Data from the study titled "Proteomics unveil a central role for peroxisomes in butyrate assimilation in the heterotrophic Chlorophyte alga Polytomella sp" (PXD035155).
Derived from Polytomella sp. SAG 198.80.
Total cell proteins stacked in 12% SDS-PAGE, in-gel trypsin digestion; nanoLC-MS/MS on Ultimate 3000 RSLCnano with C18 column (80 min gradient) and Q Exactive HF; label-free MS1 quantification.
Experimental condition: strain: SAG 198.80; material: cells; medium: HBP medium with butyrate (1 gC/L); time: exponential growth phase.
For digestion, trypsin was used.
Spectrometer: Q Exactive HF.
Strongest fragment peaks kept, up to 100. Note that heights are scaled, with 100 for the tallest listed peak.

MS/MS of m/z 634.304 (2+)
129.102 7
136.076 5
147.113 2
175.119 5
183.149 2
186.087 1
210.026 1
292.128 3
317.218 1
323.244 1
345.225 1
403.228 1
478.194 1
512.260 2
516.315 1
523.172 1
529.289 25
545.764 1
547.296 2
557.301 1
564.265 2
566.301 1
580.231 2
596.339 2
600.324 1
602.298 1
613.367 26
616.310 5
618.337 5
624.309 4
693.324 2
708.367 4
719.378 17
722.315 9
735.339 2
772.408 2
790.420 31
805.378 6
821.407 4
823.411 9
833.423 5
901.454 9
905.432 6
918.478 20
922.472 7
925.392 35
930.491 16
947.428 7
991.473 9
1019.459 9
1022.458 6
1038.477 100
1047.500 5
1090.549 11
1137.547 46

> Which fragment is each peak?
175.12 -> y1, 345.23 -> y3, 547.30 -> y4, 618.34 -> y5, 719.38 -> y6, 790.42 -> y7, 918.48 -> y8, 478.19 -> b4, 529.29 -> y4-H2O, 772.41 -> y7-H2O, 901.45 -> y8-NH3, 136.08 -> imm Y

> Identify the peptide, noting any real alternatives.
1. DAYQATAW[Oxidation]AVR	90%

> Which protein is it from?
Alpha-1,4 glucan phosphorylase (PPAR00522_LOCUS10682, A0A7S0V133, Polytomella parva), residues 84 to 94.